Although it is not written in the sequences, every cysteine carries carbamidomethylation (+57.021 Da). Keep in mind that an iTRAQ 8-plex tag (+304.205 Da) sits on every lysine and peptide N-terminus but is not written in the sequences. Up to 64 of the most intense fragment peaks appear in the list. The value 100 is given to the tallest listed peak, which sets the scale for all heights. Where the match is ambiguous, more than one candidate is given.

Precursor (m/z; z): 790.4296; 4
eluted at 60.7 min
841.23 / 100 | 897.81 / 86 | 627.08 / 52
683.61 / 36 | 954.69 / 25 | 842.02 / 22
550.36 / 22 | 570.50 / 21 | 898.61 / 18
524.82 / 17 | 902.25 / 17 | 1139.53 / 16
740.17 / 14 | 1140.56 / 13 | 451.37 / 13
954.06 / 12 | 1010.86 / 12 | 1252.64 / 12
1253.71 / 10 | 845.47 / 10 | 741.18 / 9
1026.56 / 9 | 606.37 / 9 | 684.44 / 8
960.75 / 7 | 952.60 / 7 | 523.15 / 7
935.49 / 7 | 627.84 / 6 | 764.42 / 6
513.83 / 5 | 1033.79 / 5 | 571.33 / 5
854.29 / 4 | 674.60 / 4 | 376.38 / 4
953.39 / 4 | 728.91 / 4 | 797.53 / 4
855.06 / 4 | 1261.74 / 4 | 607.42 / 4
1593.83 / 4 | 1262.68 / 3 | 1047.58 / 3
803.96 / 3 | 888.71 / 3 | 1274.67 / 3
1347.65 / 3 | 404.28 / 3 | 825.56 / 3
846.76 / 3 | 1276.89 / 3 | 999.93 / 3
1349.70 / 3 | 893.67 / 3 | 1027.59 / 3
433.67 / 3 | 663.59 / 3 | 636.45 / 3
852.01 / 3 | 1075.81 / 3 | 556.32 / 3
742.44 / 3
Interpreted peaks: {"y1 +K": 451.37, "y11^2+": 841.23, "y12^2+ +L": 897.81, "y13^2+ +I": 954.06, "y14^2+ +L": 1010.86, "b1 +A": 376.38, "b3 +TE": 606.37, "b6 +YPC": 1026.56, "b7 +L": 1139.53, "b7^2+": 570.50, "b8 +L": 1252.64, "b8^2+": 627.08, "b9^2+ +I": 683.61, "b10^2+ +L": 740.17, "b11 +D": 1593.83, "b19^2+": 1276.89, "b6 isotope": 1027.59, "b7 isotope": 1140.56, "b8 isotope": 1253.71}
Proposed peptides: {"ATEYPCLLILDPQNEFETLRK": "99%"}
Modifications: only the fixed ones; Formula: C128[13C]14H228N34[15N]2O42S; Calculated mass: 3157.6943 Da; Explained intensity: 59%; Cleavages seen: 10 of 20; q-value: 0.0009; From protein: TBC1 domain family, member 13 (Tbc1d13, A0ABK0LAM5); Residues: 201-221; Residues the ladder does not order: T2-E3, Y4-C6, P12-L19

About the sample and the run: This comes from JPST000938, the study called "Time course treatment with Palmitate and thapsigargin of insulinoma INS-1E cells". The biological source of the sample is Rattus rattus. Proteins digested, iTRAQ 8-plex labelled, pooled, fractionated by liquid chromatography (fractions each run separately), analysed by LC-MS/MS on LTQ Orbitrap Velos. Sample conditions: material: INS-1E insulinoma cells; strain: INS-1E. Digestion enzyme: trypsin. Mass spectrometer: LTQ Orbitrap Velos. Fragmentation method: CID. Fragment m/z values are accurate only to about 0.5.